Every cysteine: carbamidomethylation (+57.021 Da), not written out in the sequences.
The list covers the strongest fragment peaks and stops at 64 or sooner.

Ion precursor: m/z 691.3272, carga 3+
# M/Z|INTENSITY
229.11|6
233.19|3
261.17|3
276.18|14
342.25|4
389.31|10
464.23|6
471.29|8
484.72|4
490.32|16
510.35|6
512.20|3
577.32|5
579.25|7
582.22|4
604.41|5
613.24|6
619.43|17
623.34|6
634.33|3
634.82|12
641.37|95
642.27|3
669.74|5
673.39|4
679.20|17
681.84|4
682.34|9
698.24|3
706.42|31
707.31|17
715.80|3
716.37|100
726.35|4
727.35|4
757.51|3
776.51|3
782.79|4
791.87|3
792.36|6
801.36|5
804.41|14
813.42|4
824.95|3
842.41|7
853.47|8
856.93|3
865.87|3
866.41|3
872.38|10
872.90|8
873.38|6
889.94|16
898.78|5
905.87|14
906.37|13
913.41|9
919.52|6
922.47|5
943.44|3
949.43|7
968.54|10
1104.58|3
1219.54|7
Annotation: b2 229.11, y2 276.18, b3 342.25, y3 389.31, b4 471.29, y8++ 484.72, y4 490.32, b5-H2O 510.35, y10++ 577.32, y5 619.43, b6-H2O 623.34, y11++ 634.82, b6 641.37, b6 M+1 642.27, y6 706.42, y6 M+1 707.31, y12++ 716.37, b13++ 727.35, b14++ 791.87, y14++ 801.36, b7 804.41, b15++ 842.41, y7 853.47, y15++ 865.87, b16-H2O++ 889.94, y16-H2O++ 913.41, b8 919.52, y16++ 922.47, b17++ 949.43, y8 968.54, b10 1104.58, b11 1219.54
Call: VEIEGLYDGQDFSETLTR (almost certain, 99%)
PTMs: none | Elemental formula: C90H138N22O34 | Matched intensity: 72% | Neutral mass: 2070.960 Da | Order taken from the database: V1-E2, G5-L6, G9-Q10

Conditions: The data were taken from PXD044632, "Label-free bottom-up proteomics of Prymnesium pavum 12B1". This one is from Prymnesium parvum. The proteins were cleaved with trypsin. The mass spectrometer used was Orbitrap Fusion, with CID as the fragmentation method. Fragment tolerance: 0.5 m/z.